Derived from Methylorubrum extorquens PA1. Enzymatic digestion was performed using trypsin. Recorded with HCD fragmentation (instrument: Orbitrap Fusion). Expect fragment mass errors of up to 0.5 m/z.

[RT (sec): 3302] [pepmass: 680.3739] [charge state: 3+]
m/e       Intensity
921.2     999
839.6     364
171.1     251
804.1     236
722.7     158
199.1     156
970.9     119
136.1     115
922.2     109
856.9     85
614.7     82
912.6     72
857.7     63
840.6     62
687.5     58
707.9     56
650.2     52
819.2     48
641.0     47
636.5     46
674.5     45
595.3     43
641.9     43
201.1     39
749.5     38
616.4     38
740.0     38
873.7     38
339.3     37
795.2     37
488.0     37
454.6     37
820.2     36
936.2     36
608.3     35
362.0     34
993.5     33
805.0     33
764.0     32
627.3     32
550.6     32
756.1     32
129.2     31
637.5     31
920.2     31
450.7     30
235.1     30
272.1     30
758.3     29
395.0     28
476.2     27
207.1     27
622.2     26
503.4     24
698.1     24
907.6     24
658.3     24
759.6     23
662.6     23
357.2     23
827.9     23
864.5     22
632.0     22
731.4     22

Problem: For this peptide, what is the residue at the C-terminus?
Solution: The residue is lysine (K).

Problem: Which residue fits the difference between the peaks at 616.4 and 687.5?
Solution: The two peaks differ by 71.1; this matches alanine (A), residue mass 71.0.

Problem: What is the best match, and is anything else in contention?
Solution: VVYAYSRPEWTALVTRK (0.99)

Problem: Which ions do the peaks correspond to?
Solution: y1-H2O+ 129.2 | Y immonium 136.1 | a2+ 171.1 | b2+ 199.1 | y8++ 488.0 | y4+ 503.4 | y15+++ 614.7 | y5+ 616.4 | y6+ 687.5 | y12++ 722.7 | y13++ 804.1 | y14++ or b7+ 839.6 | y15++ 921.2 | y16++ 970.9

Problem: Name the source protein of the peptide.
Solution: Putative aliphatic sulfonates-binding protein (KEC54_01430, A0AAX3WFX3), residues 105 to 121; number of other genes with the same peptide: 2.

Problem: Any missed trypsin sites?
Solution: 1 skipped, after R16.

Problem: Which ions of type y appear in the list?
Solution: y4, y5, y6, y8, y12, y13, y15 and y16.

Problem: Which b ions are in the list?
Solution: b2.